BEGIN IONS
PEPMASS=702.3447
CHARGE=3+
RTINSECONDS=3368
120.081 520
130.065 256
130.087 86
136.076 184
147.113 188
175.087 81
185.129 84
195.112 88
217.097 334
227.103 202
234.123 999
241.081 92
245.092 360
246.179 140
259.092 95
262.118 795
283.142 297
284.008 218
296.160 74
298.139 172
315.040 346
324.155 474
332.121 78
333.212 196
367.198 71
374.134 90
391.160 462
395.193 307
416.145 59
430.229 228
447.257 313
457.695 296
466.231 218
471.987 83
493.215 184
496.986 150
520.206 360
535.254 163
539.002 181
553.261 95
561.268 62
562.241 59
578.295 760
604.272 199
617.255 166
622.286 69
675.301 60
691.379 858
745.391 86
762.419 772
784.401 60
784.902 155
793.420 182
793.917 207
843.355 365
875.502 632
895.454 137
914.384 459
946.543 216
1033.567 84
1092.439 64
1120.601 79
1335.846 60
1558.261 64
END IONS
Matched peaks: 147.11 y_1, 246.18 y_2, 333.21 y_3, 447.26 y_4, 578.30 y_5, 691.38 y_6, 762.42 y_7, 875.50 y_8, 946.54 y_9, 1033.57 y_10, 1120.60 y_11, 793.42 y_16^2, 262.12 b_2, 391.16 b_3, 520.21 b_4, 617.26 b_5, 843.36 b_7, 914.38 b_8, 130.09 y_1-NH3, 430.23 y_4-NH3, 561.27 y_5-NH3, 745.39 y_7-NH3, 784.40 y_16-H2O^2, 784.90 y_16-NH3^2, 245.09 b_2-NH3, 374.13 b_3-NH3, 234.12 a_2, 185.13 int AL, 195.11 int PP, 227.10 int EP, 241.08 int EE-H2O, 259.09 int EE, 298.14 int PEA, 324.16 int EPP, 395.19 int PPEA, 466.23 int PPEAA, 553.26 int PPEAAS, 120.08 imm F, 793.92 y_16^2 M+1
Call: NFEEPPEAASSALALMNSVK
ID confidence: 99%
Molecular formula: C91H145N23O32S
Monoisotopic mass: 2104.0147 Da
Precursor mass error: -1.1 ppm
Protein match: Coiled-coil domain-containing protein 106 (CCDC106, Q9BWC9)
Location: 43-62
Protein's organism: Homo sapiens
Order taken from the database: N1-F2, P6-E7

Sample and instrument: The sample material stems from Homo sapiens. Cleaved with trypsin. Fragmentation | HCD.